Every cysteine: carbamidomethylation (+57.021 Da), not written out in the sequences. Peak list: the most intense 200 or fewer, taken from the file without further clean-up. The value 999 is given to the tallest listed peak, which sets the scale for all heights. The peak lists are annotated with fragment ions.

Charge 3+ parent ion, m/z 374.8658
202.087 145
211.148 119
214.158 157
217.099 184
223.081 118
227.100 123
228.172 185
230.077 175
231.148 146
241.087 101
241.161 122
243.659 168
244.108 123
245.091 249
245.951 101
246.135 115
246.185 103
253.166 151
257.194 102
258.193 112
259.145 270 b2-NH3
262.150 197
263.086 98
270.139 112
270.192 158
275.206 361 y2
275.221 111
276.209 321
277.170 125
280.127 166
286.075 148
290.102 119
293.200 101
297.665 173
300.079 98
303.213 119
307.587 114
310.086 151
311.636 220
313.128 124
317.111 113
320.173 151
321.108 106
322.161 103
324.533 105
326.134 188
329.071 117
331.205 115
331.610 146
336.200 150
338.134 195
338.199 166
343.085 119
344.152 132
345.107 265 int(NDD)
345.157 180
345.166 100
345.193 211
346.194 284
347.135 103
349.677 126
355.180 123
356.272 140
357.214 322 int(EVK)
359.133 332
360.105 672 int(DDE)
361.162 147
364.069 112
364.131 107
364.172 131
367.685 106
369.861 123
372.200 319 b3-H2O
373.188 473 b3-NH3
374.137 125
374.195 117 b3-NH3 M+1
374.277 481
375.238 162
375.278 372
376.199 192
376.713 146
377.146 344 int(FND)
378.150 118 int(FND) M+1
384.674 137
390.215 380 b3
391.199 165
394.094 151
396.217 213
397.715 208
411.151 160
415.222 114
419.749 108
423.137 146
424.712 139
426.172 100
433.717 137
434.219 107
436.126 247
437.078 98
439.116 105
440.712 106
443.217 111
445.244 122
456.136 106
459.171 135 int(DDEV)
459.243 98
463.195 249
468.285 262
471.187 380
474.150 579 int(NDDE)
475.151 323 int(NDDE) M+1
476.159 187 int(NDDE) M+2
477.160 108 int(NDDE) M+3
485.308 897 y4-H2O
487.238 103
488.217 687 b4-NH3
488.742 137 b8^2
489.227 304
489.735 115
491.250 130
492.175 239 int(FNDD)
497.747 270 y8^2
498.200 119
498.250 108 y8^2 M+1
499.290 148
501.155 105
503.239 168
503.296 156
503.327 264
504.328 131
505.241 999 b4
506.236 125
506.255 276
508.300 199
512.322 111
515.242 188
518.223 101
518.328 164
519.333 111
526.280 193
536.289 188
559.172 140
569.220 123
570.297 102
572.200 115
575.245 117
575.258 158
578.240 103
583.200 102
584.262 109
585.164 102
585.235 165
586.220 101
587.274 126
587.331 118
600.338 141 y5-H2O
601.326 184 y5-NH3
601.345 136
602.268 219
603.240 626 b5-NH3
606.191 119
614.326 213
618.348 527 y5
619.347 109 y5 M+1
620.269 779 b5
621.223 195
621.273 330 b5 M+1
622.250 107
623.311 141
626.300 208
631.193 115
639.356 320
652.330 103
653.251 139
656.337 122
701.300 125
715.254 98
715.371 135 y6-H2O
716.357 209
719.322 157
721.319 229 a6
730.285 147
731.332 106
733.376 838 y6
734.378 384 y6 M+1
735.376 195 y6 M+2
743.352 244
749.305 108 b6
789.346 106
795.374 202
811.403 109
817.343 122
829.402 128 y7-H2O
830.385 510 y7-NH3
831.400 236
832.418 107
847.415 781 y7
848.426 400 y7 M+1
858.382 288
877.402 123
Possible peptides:
1. KFNDDEVKK 99%
Mods: none
Matched intensity: 37%
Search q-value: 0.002
Stretches of unproven order: none

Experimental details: The sample was prepared from Adineta vaga. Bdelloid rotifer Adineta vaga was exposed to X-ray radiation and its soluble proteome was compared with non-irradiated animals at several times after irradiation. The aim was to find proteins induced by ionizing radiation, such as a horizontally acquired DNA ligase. Soluble protein extraction by Dounce lysis, dialysis, FASP tryptic digestion, nanoUHPLC (C18 25 cm) on timsTOF Pro (Bruker) nanoLC-MS/MS. Experimental condition: material: whole animal soluble protein extract. Digestion was done with trypsin. Note that the instrument was timsTOF Pro.